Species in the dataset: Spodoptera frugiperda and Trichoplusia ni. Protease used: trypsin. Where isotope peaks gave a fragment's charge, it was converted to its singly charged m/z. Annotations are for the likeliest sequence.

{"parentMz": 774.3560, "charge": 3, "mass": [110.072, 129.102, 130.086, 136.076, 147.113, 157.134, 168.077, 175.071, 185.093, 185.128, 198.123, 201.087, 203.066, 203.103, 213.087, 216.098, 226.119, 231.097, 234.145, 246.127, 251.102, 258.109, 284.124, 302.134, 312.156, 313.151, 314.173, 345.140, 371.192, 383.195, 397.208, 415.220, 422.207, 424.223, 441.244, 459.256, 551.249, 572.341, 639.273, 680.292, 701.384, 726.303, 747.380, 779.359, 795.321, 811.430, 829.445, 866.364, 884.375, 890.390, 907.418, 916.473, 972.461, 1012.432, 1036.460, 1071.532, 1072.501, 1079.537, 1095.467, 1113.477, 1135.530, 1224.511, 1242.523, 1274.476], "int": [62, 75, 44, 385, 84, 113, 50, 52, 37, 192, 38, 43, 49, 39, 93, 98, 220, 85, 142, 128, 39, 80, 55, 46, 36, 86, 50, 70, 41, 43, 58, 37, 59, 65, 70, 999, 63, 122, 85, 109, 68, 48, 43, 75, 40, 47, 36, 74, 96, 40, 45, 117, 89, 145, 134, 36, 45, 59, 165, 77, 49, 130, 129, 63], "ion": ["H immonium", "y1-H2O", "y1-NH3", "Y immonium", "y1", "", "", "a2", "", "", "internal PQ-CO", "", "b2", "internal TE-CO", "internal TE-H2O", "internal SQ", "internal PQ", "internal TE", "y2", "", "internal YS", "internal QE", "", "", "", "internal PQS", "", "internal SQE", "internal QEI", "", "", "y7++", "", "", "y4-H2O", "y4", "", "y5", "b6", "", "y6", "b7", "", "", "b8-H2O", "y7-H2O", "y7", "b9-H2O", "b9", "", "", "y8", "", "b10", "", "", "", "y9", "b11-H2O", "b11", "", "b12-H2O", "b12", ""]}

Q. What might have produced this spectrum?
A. {"DSEGIHSSAQTEYSQEIPQSK": "99%"}